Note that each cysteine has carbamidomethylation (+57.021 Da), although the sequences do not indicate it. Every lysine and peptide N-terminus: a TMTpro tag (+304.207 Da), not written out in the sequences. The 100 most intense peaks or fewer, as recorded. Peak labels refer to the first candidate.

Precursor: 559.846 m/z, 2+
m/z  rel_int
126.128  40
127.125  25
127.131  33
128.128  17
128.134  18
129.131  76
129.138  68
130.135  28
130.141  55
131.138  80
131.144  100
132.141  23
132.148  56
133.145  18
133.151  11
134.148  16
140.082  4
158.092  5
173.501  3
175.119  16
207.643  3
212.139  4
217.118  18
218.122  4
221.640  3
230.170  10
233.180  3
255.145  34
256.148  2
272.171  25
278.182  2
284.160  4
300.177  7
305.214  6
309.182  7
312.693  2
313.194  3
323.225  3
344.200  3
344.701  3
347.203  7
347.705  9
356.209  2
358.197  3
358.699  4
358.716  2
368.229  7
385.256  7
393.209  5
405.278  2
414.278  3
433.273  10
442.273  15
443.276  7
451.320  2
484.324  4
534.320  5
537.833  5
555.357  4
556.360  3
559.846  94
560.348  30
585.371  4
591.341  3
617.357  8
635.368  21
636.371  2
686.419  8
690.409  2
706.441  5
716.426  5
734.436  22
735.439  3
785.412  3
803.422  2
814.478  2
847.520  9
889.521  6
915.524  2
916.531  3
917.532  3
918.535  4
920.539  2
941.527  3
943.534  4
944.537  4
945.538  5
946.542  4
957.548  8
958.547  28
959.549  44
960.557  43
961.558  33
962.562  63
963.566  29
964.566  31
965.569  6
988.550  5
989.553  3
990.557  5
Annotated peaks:
126.128 → reporter ion
127.125 → reporter ion
127.131 → reporter ion
128.128 → reporter ion
128.134 → reporter ion
129.131 → reporter ion
129.138 → reporter ion
130.135 → reporter ion
130.141 → reporter ion
131.138 → reporter ion
131.144 → reporter ion
132.141 → reporter ion
132.148 → reporter ion
133.145 → reporter ion
133.151 → reporter ion
134.148 → reporter ion
158.092 → y1-17
175.119 → y1
255.145 → y2-17
256.148 → y2-17 isotope
272.171 → y2
305.214 → whole tag
368.229 → y3-17
385.256 → y3
405.278 → a1
433.273 → b1
484.324 → y4
534.320 → b2
559.846 → parent(2+)
560.348 → parent(2+) isotope
585.371 → y5
617.357 → b3-18
635.368 → b3
636.371 → b3 isotope
686.419 → y6
706.441 → a4
716.426 → b4-18
734.436 → b4
735.439 → b4 isotope
847.520 → b5
Match: QTTVLPR (confidence 99%)
Elemental formula: C43[13C]7H88N12[15N]2O14
Cleavages seen: 6 of 6
Protein match: MAP7 domain-containing protein 2 (Map7d2, D4A4L4)
Stretches of unproven order: none

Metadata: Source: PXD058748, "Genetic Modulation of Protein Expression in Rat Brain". The sample was obtained from Rattus norvegicus. The digestion used trypsin. The mass spectrometer used was Orbitrap Fusion, with HCD as the fragmentation method.